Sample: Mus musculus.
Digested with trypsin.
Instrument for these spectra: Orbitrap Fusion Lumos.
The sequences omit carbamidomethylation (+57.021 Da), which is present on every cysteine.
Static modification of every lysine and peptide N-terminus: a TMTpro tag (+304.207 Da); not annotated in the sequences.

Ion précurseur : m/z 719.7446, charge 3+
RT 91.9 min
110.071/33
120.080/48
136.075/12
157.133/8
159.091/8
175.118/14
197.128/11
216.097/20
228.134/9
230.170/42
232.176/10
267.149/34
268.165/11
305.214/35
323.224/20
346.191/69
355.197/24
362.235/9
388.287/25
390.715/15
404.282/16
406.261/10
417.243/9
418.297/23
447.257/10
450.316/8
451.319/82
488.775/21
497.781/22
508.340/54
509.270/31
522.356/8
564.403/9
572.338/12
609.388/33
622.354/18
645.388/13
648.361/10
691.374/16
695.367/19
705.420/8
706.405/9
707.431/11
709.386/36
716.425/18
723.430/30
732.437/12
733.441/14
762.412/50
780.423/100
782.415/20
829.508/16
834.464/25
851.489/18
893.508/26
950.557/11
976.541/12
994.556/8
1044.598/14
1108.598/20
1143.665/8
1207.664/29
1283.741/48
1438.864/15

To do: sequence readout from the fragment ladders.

The precursor appears at m/z 719.7446 with charge 3+; its neutral mass is 2156.212 Da.

Stepping through the y ions from the C-terminus, beginning from water plus a proton (19.018):
y1 451.319: +432.301 = K(+304.21)
y2 508.340: +57.021 = G
y3 609.388: +101.048 = T
y4 723.430: +114.042 = N
y5 851.489: +128.059 = Q
y6 950.557: +99.068 = V
Spacing between the final y ion and MH+: 1206.66 = an unresolved gap

The b-ion series, read from the N-terminus, with a start of 1.007 (one proton):
b1 362.235: +361.228 = G with the terminal +304.21
b2 509.270: +147.035 = M(+15.99)
b3 622.354: +113.084 = L/I
b4 709.386: +87.032 = S
b5 780.423: +71.037 = A
b6 893.508: +113.085 = L/I
b7 994.556: +101.048 = T
b8 1108.598: +114.042 = N
b9 1207.664: +99.066 = V

The assignment is GM(ox)LSALTNVVQNTGK, and calculation gives its mass as 2156.212 Da. The steps do not tell L from I, so the letters chosen there are not shown by the ladders.

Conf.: firm
Matched peaks:
- 451.319: y1+
- 508.340: y2+
- 609.388: y3+
- 723.430: y4+
- 851.489: y5+
- 950.557: y6+
- 362.235: b1+
- 509.270: b2+
- 622.354: b3+
- 709.386: b4+
- 780.423: b5+
- 893.508: b6+
- 994.556: b7+
- 1108.598: b8+
- 1207.664: b9+
- 705.420: y4-H2O+
- 706.405: y4-NH3+
- 834.464: y5-NH3+
- 417.243: y5-H2O++
- 645.388: b4-CH4SO+
- 691.374: b4-H2O+
- 716.425: b5-CH4SO+
- 762.412: b5-H2O+
- 829.508: b6-CH4SO+
- 976.541: b7-H2O+
- 1044.598: b8-CH4SO+
- 1143.665: b9-CH4SO+
- 216.097: TN internal
- 228.134: VQ internal
- 305.214: intact tag